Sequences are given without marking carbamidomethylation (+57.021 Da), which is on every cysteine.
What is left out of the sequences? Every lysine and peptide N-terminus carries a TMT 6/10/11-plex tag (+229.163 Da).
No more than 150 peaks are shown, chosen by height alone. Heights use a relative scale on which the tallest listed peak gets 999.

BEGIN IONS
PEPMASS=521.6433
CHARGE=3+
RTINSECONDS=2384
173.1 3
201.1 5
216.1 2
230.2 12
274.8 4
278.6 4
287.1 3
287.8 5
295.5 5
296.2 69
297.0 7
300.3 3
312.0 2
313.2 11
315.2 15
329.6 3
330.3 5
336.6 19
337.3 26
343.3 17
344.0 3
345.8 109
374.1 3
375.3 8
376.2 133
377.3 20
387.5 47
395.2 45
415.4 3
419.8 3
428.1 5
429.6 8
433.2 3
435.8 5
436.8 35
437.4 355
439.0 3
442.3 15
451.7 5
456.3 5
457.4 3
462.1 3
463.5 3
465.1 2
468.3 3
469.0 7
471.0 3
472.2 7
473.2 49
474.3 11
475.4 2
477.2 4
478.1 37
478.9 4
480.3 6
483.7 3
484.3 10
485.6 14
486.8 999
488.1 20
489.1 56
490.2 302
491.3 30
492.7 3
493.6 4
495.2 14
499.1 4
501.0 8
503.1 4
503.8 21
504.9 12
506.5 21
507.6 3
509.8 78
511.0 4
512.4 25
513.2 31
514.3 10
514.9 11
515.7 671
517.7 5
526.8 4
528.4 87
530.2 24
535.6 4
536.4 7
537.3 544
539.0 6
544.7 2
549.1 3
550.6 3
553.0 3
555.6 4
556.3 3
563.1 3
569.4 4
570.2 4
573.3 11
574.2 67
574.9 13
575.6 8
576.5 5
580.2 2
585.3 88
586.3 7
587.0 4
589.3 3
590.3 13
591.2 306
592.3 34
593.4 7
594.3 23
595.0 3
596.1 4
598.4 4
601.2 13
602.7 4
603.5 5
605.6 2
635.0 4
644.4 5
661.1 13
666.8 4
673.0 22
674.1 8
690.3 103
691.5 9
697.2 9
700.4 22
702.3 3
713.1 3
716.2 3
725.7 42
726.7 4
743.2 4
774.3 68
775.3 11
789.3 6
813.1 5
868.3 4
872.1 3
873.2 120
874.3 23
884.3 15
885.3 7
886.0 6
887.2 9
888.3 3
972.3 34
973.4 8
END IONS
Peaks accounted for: y1 +K at 376.2, y2 +N at 490.2, y3 +T at 591.2, y3²⁺ at 296.2, y4 +V at 690.3, y4²⁺ at 345.8, y5²⁺ +V at 395.2, b6 at 774.3, b6²⁺ at 387.5, b7 +V at 873.2, b7²⁺ at 437.4, b8 +V at 972.3, b8²⁺ at 486.8, b9²⁺ +T at 537.3, b10²⁺ +N at 594.3, y2-NH3 at 473.2, y3-NH3 at 574.2, b9-H2O²⁺ at 528.4, b10-H2O²⁺ at 585.3, prec-H2O³⁺ at 515.7, y1 M+1 at 377.3, y2-NH3 M+1 at 474.3, y2 M+1 at 491.3, y3 M+1 at 592.3, y4 M+1 at 691.5, b6 M+1 at 775.3, b7 M+1 at 874.3, b8 M+1 at 973.4
Ranked matches:
- TGGSEIVVTNK (confidence 99%)
Molecular formula: C62[13C]8H121N15[15N]2O22; Share of listed intensity explained: 80%; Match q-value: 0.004; Protein: E3 ubiquitin-protein ligase NEDD4 (Nedd4, P46935); Protein positions: 704-714; Residues whose order the peaks leave open: T1-I6

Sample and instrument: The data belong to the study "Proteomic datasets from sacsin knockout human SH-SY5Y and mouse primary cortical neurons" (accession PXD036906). Source species: Mus musculus. The proteins underwent trypsin digestion. The fragments were produced by CID. Low-resolution MS/MS; allow 0.5 m/z on fragment masses.